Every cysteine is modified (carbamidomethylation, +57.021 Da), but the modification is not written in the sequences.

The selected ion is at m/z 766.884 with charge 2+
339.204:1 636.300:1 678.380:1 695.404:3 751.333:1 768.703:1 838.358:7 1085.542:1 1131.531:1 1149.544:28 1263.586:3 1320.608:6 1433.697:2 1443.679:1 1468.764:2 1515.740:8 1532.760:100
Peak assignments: 636.300 y5; 751.333 y6 +D; 838.358 y7 +S; 1149.544 y9 +PK[hydroxyisobutyryl]; 1263.586 y10 +N; 1320.608 y11 +G; 1433.697 y12 +L; 695.404 b6; 1085.542 y9-CH4SO; 1131.531 y9-H2O; 678.380 b6-NH3; 339.204 b6-H2O^2+; 1532.760 precursor
Proposed sequence: VLGNPK[hydroxyisobutyryl]SDEM[Oxidation]NVK [0.90]
Modifications: hydroxyisobutyrylation on K6 and oxidation on M10
Protein: Myosin light polypeptide 6 (Myl6, Q60605)
Taxon: Mus musculus
Precursor neutral mass: 1531.753 Da

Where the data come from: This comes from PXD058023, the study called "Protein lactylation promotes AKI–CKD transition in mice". The sample under study is from Mus musculus. Sample conditions: material: kidney. The protein sample was treated with trypsin for digestion. What were the spectra measured on? timsTOF Pro. Peaks come from MaxQuant's processed lists, in which most multiply charged fragments are given as 1+.